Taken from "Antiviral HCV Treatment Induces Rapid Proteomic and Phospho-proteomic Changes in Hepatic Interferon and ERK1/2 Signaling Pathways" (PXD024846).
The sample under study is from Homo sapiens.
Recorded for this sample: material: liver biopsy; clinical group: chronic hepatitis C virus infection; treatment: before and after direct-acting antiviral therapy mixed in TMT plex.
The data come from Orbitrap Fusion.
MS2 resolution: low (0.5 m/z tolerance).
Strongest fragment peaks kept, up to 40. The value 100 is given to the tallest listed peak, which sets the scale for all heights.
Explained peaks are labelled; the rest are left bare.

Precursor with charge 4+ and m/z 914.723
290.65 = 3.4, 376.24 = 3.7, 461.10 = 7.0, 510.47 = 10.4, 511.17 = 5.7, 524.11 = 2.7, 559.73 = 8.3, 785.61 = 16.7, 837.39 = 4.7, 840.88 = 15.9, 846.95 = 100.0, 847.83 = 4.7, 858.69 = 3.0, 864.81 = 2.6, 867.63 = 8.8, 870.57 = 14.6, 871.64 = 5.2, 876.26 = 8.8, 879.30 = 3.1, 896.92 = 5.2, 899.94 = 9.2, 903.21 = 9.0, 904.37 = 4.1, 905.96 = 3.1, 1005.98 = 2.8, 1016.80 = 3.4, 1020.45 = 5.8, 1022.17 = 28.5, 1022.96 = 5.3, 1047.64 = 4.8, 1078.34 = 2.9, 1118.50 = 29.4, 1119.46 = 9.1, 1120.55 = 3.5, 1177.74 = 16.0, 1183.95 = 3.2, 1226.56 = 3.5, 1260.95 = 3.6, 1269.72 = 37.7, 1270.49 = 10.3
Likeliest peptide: unknown
Neutral mass: 3654.863 Da